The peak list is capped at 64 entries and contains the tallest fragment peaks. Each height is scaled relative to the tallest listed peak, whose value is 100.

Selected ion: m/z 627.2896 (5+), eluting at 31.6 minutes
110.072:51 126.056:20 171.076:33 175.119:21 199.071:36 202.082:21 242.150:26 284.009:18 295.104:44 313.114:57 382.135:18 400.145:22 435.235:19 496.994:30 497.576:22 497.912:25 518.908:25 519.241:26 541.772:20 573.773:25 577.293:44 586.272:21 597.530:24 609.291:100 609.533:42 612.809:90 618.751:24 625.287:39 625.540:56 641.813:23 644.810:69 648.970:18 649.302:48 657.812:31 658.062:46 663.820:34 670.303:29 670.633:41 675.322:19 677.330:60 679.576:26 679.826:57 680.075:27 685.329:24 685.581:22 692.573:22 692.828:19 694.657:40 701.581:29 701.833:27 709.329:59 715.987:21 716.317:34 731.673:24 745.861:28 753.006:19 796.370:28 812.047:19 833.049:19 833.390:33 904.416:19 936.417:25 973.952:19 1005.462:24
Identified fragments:
m/z 175.119: y1
m/z 435.235: y3
m/z 573.773: y9(2+)
m/z 609.291: y10(2+)
m/z 644.810: y11(2+)
m/z 709.329: y12(2+)
m/z 518.908: y13(3+)
m/z 586.272: y15(3+)
m/z 936.417: y16(2+)
m/z 670.303: y17(3+)
m/z 715.987: y18(3+)
m/z 796.370: y20(3+)
m/z 541.772: y9-CH4SO(2+)
m/z 577.293: y10-CH4SO(2+)
m/z 612.809: y11-CH4SO(2+)
m/z 677.330: y12-CH4SO(2+)
m/z 904.416: y16-CH4SO(2+)
m/z 199.071: b2-H2O
m/z 313.114: b3-H2O
m/z 400.145: b4-H2O
m/z 110.072: H immonium
m/z 519.241: y13(3+) 13C
m/z 670.633: y17(3+) 13C
m/z 716.317: y18(3+) 13C
Call: ESNSSLQLQHHDTTHEAATYGSM[Oxidation]RPYR [90%]
Mass error: +0.0 ppm
Matched intensity: 45%
Bond coverage: 12 of 26
Protein match: BTB/POZ domain-containing protein KCTD3 (KCTD3, Q9Y597)
Protein positions: 625-651
Taxon: Homo sapiens
Precursor neutral mass: 3131.412 Da

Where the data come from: The sample was sourced from Homo sapiens. The proteins underwent trypsin digestion. These are HCD spectra.